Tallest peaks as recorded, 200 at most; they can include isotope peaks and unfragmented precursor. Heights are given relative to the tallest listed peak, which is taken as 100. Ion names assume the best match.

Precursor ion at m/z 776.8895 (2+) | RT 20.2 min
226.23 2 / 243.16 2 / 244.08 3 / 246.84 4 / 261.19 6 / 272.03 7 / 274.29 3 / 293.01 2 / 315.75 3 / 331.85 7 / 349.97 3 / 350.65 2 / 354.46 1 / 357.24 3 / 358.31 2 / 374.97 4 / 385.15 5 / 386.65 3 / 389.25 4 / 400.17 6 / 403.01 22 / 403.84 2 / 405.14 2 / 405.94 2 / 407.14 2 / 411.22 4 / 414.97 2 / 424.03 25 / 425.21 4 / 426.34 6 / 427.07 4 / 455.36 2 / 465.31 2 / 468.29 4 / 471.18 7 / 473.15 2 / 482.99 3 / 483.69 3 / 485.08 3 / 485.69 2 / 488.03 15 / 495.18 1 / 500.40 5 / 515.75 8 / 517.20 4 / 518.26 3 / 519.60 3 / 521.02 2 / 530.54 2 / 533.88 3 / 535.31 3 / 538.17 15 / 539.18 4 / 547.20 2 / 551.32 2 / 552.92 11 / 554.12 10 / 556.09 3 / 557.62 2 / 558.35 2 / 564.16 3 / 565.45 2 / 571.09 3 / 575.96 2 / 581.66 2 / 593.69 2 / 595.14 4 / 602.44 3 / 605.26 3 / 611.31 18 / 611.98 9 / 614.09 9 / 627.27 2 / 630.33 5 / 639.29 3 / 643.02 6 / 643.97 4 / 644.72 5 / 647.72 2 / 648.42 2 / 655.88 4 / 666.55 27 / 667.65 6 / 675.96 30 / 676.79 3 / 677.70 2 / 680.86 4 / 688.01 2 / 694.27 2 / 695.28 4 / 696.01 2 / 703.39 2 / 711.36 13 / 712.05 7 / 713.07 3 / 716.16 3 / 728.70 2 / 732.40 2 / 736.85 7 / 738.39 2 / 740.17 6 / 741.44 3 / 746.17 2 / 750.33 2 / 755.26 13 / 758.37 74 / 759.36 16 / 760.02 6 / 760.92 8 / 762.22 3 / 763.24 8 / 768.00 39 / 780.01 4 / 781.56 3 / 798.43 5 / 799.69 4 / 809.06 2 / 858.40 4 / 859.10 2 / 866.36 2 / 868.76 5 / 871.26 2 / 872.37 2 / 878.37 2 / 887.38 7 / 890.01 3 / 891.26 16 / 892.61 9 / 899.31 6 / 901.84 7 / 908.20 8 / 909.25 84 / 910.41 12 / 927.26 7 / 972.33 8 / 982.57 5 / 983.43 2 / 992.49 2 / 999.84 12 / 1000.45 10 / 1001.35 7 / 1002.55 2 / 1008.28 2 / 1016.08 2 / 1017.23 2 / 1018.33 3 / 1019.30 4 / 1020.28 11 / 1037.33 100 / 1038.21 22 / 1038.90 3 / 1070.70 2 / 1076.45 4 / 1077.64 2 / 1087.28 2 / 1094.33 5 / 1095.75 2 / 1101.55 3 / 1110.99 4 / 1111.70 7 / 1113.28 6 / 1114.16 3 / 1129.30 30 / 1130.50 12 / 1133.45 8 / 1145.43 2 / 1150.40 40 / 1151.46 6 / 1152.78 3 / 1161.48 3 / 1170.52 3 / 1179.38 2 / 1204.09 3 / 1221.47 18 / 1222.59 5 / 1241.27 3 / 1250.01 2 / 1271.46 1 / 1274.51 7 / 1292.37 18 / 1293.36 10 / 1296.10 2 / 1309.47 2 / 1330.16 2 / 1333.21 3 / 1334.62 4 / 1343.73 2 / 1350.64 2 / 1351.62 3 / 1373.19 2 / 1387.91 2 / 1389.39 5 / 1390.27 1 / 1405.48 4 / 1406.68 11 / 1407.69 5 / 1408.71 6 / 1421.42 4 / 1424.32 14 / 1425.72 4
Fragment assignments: 424.03 is y3; 909.25 is y7; 1037.33 is y8; 1150.40 is y9; 1221.47 is y10; 611.31 is y10 2+; 675.96 is y11 2+; 711.36 is y12 2+; 403.01 is b4; 1000.45 is b9; 1129.30 is b10; 1292.37 is b11; 762.22 is y6-H2O; 891.26 is y7-H2O; 1019.30 is y8-H2O; 1020.28 is y8-NH3; 1133.45 is y9-NH3; 755.26 is b7-H2O; 1274.51 is b11-H2O; 374.97 is a4; 488.03 is a5; 972.33 is a9; 768.00 is precursor-H2O 2+; 403.84 is b4 13C; 425.21 is y3 13C; 910.41 is y7 13C; 1001.35 is b9 13C; 1038.21 is y8 13C; 1130.50 is b10 13C; 1151.46 is y9 13C; 1222.59 is y10 13C; 1293.36 is b11 13C
Candidate: MAEAIKENIEYNK
Estimated confidence: 99%
Modifications: none | Chemical formula: C67H109N17O23S | Bonds covered: 9 of 12 | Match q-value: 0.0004 | Protein: UDP-galactopyranose mutase (C8U37_10244, A0A2T5IQ39) | Residues: 214-226 | Protein's organism: Trichococcus patagoniensis | Residues whose order the peaks leave open: E7-I9, N12-K13

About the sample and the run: The specimen is from Trichococcus patagoniensis. Experimental condition: strain: DSM 18806T; material: cells; treatment: growth at 30 °C; extract: French press lysate, in-gel tryptic digest; fraction: gel slice b. Proteolytic enzyme: trypsin. MS2 spectra: CID, acquired on LTQ Orbitrap. Fragment m/z values are accurate only to about 0.5.